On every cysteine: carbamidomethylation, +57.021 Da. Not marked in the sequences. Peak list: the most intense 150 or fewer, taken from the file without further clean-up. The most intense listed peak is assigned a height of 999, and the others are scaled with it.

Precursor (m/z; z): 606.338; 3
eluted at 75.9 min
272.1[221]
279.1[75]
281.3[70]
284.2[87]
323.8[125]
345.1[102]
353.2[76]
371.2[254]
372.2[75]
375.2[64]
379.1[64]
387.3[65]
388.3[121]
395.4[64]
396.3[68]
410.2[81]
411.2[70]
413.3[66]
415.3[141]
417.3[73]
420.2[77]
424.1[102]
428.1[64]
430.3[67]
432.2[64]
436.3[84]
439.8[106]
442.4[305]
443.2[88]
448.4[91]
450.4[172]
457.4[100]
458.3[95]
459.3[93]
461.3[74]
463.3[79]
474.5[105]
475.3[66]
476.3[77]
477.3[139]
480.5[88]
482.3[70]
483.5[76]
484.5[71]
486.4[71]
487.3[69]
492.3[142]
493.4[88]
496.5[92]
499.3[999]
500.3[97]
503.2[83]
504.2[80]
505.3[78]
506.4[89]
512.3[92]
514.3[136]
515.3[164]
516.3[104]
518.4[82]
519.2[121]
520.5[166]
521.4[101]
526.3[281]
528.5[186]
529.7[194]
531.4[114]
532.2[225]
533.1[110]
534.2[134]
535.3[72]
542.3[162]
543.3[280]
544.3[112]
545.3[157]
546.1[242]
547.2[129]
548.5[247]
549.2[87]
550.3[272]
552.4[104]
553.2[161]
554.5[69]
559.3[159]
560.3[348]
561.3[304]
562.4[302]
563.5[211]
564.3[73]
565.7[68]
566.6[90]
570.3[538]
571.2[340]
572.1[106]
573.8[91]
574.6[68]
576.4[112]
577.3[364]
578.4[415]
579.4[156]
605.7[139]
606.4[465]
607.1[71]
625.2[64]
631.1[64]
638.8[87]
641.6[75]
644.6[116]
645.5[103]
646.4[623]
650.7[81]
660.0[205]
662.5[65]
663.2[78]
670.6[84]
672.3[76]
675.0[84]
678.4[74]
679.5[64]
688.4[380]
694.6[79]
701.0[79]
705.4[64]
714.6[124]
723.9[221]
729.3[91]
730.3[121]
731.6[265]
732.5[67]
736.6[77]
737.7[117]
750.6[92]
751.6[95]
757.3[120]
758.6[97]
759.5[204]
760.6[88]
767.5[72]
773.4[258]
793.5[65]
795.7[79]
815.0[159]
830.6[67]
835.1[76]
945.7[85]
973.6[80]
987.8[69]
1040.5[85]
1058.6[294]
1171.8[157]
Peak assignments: y2 272.1, y3 371.2, y4 442.4, y5 499.3, y6 646.4, y7 759.5, y8 830.6, y10^2+ 552.4, y12^2+ 644.6, y15^2+ 815.0, b4 415.3, b10 1058.6, b12^2+ 660.0, b13^2+ 688.4, y3-H2O 353.2, b5-H2O 512.3, b11-H2O^2+ 577.3, y3 isotope 372.2, y4 isotope 443.2, y5 isotope 500.3, y7 isotope 760.6
Best candidate: STLLDALCLALFGAVPR - almost certain
Formula: C82H137N21O23S
Calculated monoisotopic mass: 1815.9917 Da
Matched intensity: 24%
Bond coverage: 11 of 16
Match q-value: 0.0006
Observed mass: 1815.992 Da
Stretches of unproven order: S1-T2, A6-L7, C8-L9, P16-R17

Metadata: Digestion was done with trypsin. The fragment scans are low resolution (about ±0.5 m/z).